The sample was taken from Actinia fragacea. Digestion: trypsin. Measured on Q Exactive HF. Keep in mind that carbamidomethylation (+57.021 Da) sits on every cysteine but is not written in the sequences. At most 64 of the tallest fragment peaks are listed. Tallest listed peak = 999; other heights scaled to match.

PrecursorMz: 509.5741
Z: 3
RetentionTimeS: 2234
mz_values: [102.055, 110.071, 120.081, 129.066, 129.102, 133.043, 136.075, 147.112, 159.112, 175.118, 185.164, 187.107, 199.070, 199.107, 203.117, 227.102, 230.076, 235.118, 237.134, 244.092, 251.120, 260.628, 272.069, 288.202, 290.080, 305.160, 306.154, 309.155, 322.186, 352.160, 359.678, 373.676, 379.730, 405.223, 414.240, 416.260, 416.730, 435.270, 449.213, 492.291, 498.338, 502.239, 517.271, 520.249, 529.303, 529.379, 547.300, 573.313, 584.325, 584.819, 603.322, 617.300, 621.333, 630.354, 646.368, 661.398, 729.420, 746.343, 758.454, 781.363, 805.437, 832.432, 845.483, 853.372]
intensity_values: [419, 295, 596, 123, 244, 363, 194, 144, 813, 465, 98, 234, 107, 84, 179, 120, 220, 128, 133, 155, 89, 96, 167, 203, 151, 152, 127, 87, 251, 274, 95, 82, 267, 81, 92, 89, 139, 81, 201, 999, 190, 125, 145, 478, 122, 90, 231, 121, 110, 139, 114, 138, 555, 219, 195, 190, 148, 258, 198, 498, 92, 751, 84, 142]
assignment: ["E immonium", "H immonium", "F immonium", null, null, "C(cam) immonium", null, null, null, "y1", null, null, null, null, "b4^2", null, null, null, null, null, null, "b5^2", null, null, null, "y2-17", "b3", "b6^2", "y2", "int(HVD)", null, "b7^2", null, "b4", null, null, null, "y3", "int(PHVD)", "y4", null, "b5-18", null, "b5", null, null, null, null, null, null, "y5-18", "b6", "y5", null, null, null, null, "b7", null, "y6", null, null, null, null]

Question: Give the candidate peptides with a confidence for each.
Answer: APHVDPECEGIFR [99%]

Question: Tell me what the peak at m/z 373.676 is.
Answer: The peak at m/z 373.676 is b7^2: the first 7 residues (APHVDPE), charge 2+.